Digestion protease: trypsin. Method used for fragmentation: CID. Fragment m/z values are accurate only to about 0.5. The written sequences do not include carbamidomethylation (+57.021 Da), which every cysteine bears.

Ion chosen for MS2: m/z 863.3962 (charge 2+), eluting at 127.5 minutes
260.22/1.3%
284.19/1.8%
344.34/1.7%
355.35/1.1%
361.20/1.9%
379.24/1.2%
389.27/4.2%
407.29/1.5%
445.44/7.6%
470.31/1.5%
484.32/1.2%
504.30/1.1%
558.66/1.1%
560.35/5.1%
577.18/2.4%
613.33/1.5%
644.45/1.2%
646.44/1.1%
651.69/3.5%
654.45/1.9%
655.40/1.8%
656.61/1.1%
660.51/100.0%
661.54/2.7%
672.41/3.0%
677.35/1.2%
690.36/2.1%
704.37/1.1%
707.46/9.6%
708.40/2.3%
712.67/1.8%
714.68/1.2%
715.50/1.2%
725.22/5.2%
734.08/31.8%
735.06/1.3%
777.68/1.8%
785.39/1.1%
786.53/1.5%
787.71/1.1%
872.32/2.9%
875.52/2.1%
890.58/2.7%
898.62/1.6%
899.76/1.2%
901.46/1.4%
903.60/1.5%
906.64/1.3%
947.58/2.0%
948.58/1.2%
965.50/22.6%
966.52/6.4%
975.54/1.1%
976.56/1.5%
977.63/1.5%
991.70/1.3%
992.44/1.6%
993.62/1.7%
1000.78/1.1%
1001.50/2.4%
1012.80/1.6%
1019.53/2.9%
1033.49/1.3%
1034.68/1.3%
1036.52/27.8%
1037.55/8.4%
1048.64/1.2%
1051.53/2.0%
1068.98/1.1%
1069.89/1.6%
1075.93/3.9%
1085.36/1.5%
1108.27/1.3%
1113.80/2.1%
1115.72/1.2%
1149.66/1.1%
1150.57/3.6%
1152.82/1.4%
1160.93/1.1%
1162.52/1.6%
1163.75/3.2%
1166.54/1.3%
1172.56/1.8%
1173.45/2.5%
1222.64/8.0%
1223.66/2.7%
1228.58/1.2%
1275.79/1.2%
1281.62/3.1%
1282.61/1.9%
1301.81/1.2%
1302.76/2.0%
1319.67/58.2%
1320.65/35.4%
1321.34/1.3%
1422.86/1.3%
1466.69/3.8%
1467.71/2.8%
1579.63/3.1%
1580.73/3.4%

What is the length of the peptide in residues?
15 residues long.

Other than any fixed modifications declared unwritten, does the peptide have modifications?
No, none.

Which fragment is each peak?
  445.44 y4
  560.35 y5
  707.46 y6
  965.50 y8
  1036.52 y9
  1222.64 y10
  1319.67 y11
  660.51 y11²⁺
  734.08 y12²⁺
  890.58 b8
  1281.62 b11
  1579.63 b14
  389.27 b4-H2O
  672.41 b6-H2O
  872.32 b8-H2O
  1001.50 b9-H2O
  708.40 y6 iso1
  966.52 y8 iso1
  1037.55 y9 iso1
  1223.66 y10 iso1
  1282.61 b11 iso1
  1320.65 y11 iso1
  1580.73 b14 iso1

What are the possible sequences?
DGSFPWAEEFDGQIK
Chance of being right: 0.99